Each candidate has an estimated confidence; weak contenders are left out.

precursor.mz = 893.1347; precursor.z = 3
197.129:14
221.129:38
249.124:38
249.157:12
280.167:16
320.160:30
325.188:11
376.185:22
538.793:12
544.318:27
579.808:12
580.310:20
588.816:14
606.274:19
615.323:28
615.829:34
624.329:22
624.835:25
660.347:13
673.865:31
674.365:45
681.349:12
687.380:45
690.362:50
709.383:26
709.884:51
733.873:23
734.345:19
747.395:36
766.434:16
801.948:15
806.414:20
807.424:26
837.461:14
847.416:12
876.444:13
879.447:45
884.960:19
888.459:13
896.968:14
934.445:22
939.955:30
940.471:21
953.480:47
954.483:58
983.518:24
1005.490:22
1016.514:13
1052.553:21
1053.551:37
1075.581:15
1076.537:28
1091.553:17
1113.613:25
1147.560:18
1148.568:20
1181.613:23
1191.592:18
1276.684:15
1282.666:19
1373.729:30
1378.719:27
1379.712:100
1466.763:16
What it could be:
1. MQLHGIAQPVTAVALAAASLQTEKDN, 99%
Chemical formula: C115H193N33O38S; Calculated mass: 2676.3905 Da; Error: -3.1 ppm; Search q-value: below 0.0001
Peak assignments:
197.129:14 unassigned
221.129:38 unassigned
249.124:38 unassigned
249.157:12 unassigned
280.167:16 unassigned
320.160:30 unassigned
325.188:11 int QPV
376.185:22 y3+
538.793:12 unassigned
544.318:27 unassigned
579.808:12 b11-H2O++
580.310:20 b11-NH3++
588.816:14 b11++
606.274:19 y5+
615.323:28 b12-H2O++
615.829:34 b12-NH3++
624.329:22 b12++
624.835:25 b12++ iso1
660.347:13 unassigned
673.865:31 b13++
674.365:45 b13++ iso1
681.349:12 unassigned
687.380:45 unassigned
690.362:50 unassigned
709.383:26 b14++
709.884:51 unassigned
733.873:23 unassigned
734.345:19 y6+
747.395:36 unassigned
766.434:16 unassigned
801.948:15 unassigned
806.414:20 unassigned
807.424:26 unassigned
837.461:14 unassigned
847.416:12 y7+
876.444:13 unassigned
879.447:45 b8+
884.960:19 unassigned
888.459:13 unassigned
896.968:14 unassigned
934.445:22 y8+
939.955:30 unassigned
940.471:21 unassigned
953.480:47 unassigned
954.483:58 unassigned
983.518:24 unassigned
1005.490:22 y9+
1016.514:13 unassigned
1052.553:21 unassigned
1053.551:37 unassigned
1075.581:15 b10+
1076.537:28 y10+
1091.553:17 unassigned
1113.613:25 unassigned
1147.560:18 y11+
1148.568:20 y11+ iso1
1181.613:23 unassigned
1191.592:18 unassigned
1276.684:15 unassigned
1282.666:19 unassigned
1373.729:30 unassigned
1378.719:27 unassigned
1379.712:100 unassigned
1466.763:16 unassigned

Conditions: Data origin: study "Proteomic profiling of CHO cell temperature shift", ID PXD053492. The analysed material came from Cricetulus griseus. The proteins underwent trypsin digestion. Spectra were acquired by HCD fragmentation; the instrument was Orbitrap Eclipse.